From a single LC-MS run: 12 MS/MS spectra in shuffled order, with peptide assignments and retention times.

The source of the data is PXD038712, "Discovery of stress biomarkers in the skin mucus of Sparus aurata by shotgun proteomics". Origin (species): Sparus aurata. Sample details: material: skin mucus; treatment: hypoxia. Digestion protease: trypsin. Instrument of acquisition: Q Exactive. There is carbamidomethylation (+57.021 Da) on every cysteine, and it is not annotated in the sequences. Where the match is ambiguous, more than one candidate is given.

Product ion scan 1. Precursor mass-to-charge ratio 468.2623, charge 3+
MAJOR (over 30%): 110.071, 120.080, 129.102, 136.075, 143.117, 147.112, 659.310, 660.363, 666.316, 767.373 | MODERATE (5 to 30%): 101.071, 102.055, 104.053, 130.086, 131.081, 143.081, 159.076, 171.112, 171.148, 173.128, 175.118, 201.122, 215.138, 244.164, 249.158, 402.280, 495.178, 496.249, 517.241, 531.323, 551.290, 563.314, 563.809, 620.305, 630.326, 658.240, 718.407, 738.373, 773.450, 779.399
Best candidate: MKQEILEEVRK
Estimated confidence: secure
Peaks accounted for: 101.071 (imm Q); 102.055 (imm E); 104.053 (imm M); 129.102 (y1-H2O+); 130.086 (y1-NH3+); 147.112 (y1+); 402.280 (y3+); 517.241 (b4+); 531.323 (y4+); 563.314 (y9-H2O++); 563.809 (y9-NH3++); 630.326 (b5+); 660.363 (y5+); 773.450 (y6+)
Recorded at 49.7 min

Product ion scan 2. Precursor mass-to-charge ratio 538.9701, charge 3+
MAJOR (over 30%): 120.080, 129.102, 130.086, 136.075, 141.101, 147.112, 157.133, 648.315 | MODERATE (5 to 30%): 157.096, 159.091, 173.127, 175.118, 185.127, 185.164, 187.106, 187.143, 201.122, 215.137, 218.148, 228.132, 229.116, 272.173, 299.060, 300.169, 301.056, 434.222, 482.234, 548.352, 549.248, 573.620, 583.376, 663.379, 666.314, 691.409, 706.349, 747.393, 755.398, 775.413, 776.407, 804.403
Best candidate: IKDLLVEGVVDDATK
Estimated confidence: secure
Peaks accounted for: 129.102 (y1-H2O+); 130.086 (y1-NH3+); 147.112 (y1+); 434.222 (y4+); 549.248 (y5+); 583.376 (b5+); 648.315 (y6+); 804.403 (y8+)
Recorded at 106.4 min

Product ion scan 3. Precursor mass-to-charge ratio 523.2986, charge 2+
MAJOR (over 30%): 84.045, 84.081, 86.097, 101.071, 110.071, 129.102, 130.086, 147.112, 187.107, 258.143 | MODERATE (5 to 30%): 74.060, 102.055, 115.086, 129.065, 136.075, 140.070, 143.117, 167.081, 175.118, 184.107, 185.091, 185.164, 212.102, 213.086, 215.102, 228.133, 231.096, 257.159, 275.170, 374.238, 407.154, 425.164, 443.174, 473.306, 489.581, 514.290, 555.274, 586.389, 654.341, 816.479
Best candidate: QTTEIVVQK
Estimated confidence: secure
Peaks accounted for: 74.060 (imm T); 84.045 (imm E-H2O); 84.081 (imm K-NH3); 86.097 (imm L/I); 101.071 (a1+); 102.055 (imm E); 129.102 (y1-H2O+); 130.086 (y1-NH3+); 147.112 (y1+); 212.102 (b2-H2O+); 213.086 (b2-NH3+); 228.133 (int VQ); 231.096 (int TE); 257.159 (y2-H2O+); 258.143 (y2-NH3+); 275.170 (y2+); 374.238 (y3+); 443.174 (b4-NH3+); 473.306 (y4+); 514.290 (precursor-H2O++); 555.274 (b5-H2O+); 586.389 (y5+); 654.341 (b6-H2O+); 816.479 (y7+)
Recorded at 26.3 min

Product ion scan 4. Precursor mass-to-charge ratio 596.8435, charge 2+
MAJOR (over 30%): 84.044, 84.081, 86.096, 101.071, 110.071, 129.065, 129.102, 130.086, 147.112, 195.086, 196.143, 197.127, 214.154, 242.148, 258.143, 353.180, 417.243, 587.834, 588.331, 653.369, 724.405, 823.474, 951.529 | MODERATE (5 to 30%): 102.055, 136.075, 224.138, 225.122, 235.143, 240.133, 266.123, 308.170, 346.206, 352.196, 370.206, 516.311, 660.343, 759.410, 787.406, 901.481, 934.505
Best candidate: QIQVAHVAAQK
Estimated confidence: secure
Peaks accounted for: 84.044 (imm Q-NH3); 84.081 (imm K-NH3); 86.096 (imm L/I); 101.071 (a1+); 110.071 (imm H); 129.102 (y1-H2O+); 130.086 (y1-NH3+); 147.112 (y1+); 214.154 (a2+); 224.138 (b2-H2O+); 225.122 (b2-NH3+); 242.148 (b2+); 258.143 (y2-NH3+); 308.170 (int VAH); 346.206 (y3+); 352.196 (b3-H2O+); 353.180 (b3-NH3+); 370.206 (b3+); 417.243 (y4+); 516.311 (y5+); 587.834 (precursor-H2O++); 588.331 (precursor-NH3++); 653.369 (y6+); 660.343 (b6-NH3+); 724.405 (y7+); 759.410 (b7-NH3+); 823.474 (y8+); 901.481 (b9-NH3+); 934.505 (y9-NH3+); 951.529 (y9+)
Recorded at 25.5 min

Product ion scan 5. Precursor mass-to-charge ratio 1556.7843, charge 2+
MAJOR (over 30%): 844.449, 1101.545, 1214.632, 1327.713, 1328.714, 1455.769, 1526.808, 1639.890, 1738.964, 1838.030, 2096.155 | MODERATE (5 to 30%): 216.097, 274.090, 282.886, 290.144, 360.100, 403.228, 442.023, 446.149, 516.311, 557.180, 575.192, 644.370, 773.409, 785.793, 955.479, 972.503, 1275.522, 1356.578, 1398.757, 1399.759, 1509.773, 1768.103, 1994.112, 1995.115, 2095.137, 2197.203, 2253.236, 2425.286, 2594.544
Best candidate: SQDDEIGDGTTGVVVLAGALLEQAEQLLDR
Estimated confidence: secure
Peaks accounted for: 216.097 (b2+); 290.144 (y2+); 360.100 (int DDE); 403.228 (y3+); 446.149 (b4+); 516.311 (y4+); 557.180 (b5-H2O+); 575.192 (b5+); 644.370 (y5+); 773.409 (y6+); 844.449 (y7+); 955.479 (y8-NH3+); 972.503 (y8+); 1101.545 (y9+); 1214.632 (y10+); 1275.522 (b13+); 1327.713 (y11+); 1328.714 (y11+ isotope); 1356.578 (b14-H2O+); 1398.757 (y12+); 1399.759 (y12+ isotope); 1455.769 (y13+); 1509.773 (y14-NH3+); 1526.808 (y14+); 1639.890 (y15+); 1738.964 (y16+); 1838.030 (y17+); 1994.112 (y19+); 1995.115 (y19+ isotope); 2253.236 (y22+); 2425.286 (y24+)
Recorded at 158.3 min

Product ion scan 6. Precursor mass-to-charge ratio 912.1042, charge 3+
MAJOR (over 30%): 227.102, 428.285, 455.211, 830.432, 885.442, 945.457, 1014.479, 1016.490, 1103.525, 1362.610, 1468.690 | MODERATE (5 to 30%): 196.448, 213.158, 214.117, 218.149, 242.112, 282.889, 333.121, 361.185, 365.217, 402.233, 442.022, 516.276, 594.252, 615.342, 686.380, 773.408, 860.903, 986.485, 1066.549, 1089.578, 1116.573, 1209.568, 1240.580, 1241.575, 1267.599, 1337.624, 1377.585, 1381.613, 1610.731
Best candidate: TIRDGNVEEPEIDYSADGSAVNTGPK
Estimated confidence: probable
Peaks accounted for: 214.117 (int NV); 227.102 (int EP); 402.233 (y4+); 455.211 (int VEEP); 516.276 (y5+); 615.342 (y6+); 686.380 (y7+); 773.408 (y8+); 830.432 (y9+); 860.903 (y17++); 885.442 (b8+); 945.457 (y10+); 986.485 (a9+); 1014.479 (b9+); 1016.490 (y11+); 1103.525 (y12+); 1240.580 (b11+); 1241.575 (b11+ isotope); 1381.613 (y14+); 1468.690 (b13+)
Recorded at 74.5 min

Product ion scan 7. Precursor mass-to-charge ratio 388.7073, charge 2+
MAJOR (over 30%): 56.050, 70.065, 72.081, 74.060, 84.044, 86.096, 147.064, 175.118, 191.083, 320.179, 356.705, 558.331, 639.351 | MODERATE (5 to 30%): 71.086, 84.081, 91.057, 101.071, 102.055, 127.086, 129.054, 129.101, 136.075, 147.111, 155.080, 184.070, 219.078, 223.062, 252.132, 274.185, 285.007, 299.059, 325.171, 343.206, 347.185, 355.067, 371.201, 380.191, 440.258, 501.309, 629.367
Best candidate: M[Oxidation]AGINVR
Estimated confidence: secure
Peaks accounted for: 72.081 (imm V); 86.096 (imm L/I); 155.080 (b2-CH4SO+); 175.118 (y1+); 191.083 (a2+); 219.078 (b2+); 274.185 (y2+); 356.705 (precursor-CH4SO++); 371.201 (y3-NH3+); 380.191 (precursor-NH3++); 501.309 (y4+); 558.331 (y5+); 629.367 (y6+)
Recorded at 23.3 min

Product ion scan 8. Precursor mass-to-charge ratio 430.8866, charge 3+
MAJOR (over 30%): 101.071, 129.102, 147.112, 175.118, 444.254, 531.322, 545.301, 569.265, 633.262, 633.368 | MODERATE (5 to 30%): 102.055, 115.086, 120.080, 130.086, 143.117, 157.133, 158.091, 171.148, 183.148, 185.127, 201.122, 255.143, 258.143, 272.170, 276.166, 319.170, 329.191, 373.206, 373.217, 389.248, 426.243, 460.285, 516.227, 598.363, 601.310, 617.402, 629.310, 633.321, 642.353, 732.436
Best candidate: M[Oxidation]RDVDLTATPR
Estimated confidence: secure
Peaks accounted for: 158.091 (y1-NH3+); 175.118 (y1+); 255.143 (y2-NH3+); 272.170 (y2+); 373.217 (y3+); 426.243 (y4-H2O+); 444.254 (y4+); 545.301 (y5+); 569.265 (b5-CH4SO+); 633.262 (b5+)
Recorded at 42.0 min

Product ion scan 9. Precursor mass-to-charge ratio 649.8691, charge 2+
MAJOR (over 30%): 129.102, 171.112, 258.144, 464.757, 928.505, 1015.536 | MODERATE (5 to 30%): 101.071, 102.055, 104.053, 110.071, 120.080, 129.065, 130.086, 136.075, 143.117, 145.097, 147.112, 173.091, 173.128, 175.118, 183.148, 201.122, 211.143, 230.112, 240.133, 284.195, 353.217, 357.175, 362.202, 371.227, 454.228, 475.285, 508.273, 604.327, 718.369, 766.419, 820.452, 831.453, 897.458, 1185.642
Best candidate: LGLSPLNELSQK
Estimated confidence: secure
Peaks accounted for: 101.071 (imm Q); 102.055 (imm E); 129.102 (y1-H2O+); 130.086 (y1-NH3+); 143.117 (a2+); 147.112 (y1+); 171.112 (b2+); 173.128 (int LS-CO); 183.148 (int PL-CO); 201.122 (int LS); 211.143 (int PL); 258.144 (y2-NH3+); 284.195 (b3+); 353.217 (b4-H2O+); 357.175 (int LNE); 362.202 (y3+); 371.227 (b4+); 454.228 (int PLNE); 464.757 (y8++); 475.285 (y4+); 508.273 (y9++); 604.327 (y5+); 718.369 (y6+); 831.453 (y7+); 928.505 (y8+); 1015.536 (y9+); 1185.642 (y11+)
Recorded at 96.2 min

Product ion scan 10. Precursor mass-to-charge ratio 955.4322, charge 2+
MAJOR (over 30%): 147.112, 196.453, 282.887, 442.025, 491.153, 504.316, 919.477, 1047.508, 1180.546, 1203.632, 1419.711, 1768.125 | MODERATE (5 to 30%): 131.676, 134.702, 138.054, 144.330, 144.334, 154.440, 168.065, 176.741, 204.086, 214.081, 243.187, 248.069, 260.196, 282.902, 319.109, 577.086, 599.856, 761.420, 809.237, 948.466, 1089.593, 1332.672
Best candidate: SCGGESEGGGLSAEQPFIK
Estimated confidence: secure
Peaks accounted for: 147.112 (y1+); 248.069 (b2+); 260.196 (y2+); 491.153 (b5+); 504.316 (y4+); 761.420 (y6+); 919.477 (y8+); 1089.593 (y10+); 1203.632 (y12+); 1332.672 (y13+); 1419.711 (y14+)
Recorded at 76.3 min

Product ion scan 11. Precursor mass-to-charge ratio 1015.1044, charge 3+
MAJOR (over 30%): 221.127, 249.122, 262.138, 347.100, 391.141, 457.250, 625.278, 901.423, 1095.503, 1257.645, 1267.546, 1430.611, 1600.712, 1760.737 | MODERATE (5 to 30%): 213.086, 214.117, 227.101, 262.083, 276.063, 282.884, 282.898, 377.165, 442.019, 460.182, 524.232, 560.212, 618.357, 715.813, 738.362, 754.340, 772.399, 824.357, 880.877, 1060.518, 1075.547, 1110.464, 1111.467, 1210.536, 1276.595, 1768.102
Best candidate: FTCTTNVCDAICGIYGDGHYITFDDK
Estimated confidence: secure
Peaks accounted for: 214.117 (int NV); 221.127 (a2+); 249.122 (b2+); 262.083 (int TC); 262.138 (y2+); 276.063 (int CD); 347.100 (int CDA); 377.165 (y3+); 391.141 (b3-H2O+); 460.182 (int CDAI); 524.232 (y4+); 625.278 (y5+); 715.813 (y12++); 738.362 (y6+); 824.357 (b7+); 880.877 (y15++); 901.423 (y7+); 1095.503 (y9+); 1110.464 (y19++); 1210.536 (y10+); 1267.546 (y11+); 1430.611 (y12+); 1600.712 (y14+); 1760.737 (y15+)
Recorded at 137.0 min

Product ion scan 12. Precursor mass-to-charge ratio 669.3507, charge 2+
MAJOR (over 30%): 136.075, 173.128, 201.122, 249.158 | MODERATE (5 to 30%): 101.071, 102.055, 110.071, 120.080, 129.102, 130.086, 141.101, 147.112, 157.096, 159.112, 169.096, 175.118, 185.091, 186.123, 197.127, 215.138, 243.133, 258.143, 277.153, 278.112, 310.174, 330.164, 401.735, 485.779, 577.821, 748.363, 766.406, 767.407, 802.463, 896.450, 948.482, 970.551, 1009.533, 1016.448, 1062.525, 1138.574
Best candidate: SLELENQTLYK
Estimated confidence: secure
Peaks accounted for: 101.071 (imm Q); 102.055 (imm E); 129.102 (y1-H2O+); 130.086 (y1-NH3+); 136.075 (imm Y); 147.112 (y1+); 173.128 (a2+); 201.122 (b2+); 310.174 (y2+); 330.164 (b3+); 766.406 (y6+)
Recorded at 73.5 min